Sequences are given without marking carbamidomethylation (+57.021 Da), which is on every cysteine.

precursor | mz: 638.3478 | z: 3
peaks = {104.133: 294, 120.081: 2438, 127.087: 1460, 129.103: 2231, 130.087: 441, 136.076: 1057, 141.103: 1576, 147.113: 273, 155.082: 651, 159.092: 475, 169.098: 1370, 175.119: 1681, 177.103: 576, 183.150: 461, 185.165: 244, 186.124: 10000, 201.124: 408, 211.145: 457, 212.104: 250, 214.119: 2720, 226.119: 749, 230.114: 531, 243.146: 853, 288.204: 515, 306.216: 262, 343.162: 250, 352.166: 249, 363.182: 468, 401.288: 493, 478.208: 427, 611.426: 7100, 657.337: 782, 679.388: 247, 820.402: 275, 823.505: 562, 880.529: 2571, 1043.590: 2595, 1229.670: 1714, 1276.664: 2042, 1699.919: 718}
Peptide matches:
#1 NVLDNKWYGPDPILIR - confident, 99%
Modifications: none; Matched intensity: 70%; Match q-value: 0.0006; Precursor neutral mass: 1912.022 Da; Residues whose order the peaks leave open: N1-V2, L3-N5, P10-D11, P12-I13
Peak labels: a2 at 186.124; y5 at 611.426; b2 at 214.119; y9 at 1043.590; y8 at 880.529; y10 at 1229.670; y1 at 175.119; int(GP-CO) at 127.087; Y immonium at 136.076; int(NK) at 243.146; y14 at 1699.919; int(GP) at 155.082; y7 at 823.505; y2 at 288.204; y3 at 401.288; W immonium at 159.092; int(PI-CO) at 183.150; int(PI) at 211.145; y5(2+) at 306.216; int(LDN) at 343.162; y11(2+) at 679.388

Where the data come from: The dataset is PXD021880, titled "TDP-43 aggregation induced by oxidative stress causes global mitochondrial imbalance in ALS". The sample was sourced from Mus musculus. The digest was prepared with trypsin. The peptides were measured on Q Exactive HF. Processing: isotope clusters collapsed and converted to charge 1; other peaks left as measured.